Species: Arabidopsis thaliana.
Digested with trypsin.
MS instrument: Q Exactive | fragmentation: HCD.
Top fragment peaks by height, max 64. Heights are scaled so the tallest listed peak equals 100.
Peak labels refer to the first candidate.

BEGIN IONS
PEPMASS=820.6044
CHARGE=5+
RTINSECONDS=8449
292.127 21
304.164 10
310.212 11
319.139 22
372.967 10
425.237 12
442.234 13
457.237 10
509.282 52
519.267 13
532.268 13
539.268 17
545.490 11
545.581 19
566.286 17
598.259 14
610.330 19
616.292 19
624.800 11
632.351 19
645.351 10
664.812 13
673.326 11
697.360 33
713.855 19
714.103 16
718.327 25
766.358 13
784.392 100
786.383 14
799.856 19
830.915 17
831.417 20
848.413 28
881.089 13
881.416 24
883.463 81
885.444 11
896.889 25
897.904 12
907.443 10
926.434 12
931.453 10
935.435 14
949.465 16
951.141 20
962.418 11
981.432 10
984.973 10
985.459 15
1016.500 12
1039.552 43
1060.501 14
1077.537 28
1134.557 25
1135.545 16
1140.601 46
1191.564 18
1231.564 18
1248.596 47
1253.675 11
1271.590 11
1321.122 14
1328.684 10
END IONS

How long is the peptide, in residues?
38 residues long.

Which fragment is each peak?
509.282,y4+
610.330,y5+ +T
697.360,y6+ +S
784.392,y7+ +S
883.463,y8+ +V
442.234,y8++
1039.552,y10+ +GV
1140.601,y11+ +T
1253.675,y12+ +L
830.915,y15++ +PM[+15.9949]Y
984.973,y18++ +HGN
1271.590,y23++
1321.122,y24++ +V
881.089,y24+++
951.141,y26+++ +PI
786.383,y36^5
519.267,b5+
632.351,b6+ +L
848.413,b8+ +TD
949.465,b9+ +T
1077.537,b10+ +Q
539.268,b10++
1134.557,b11+ +G
1248.596,b12+ +N
624.800,b12++
673.326,b13++ +P
907.443,y17-H2O++
931.453,b9-H2O+
1060.501,b10-NH3+
1231.564,b12-NH3+
616.292,b12-NH3++
664.812,b13-NH3++
310.212,internal-PIV
425.237,internal-PIVD
831.417,y15++ isotope
881.416,y24+++ isotope

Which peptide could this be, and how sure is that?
{"GNPIHLTDTQGNPIVDLTDEHGNPM[+15.9949]YLTGVVSSTPQHK": "very high"}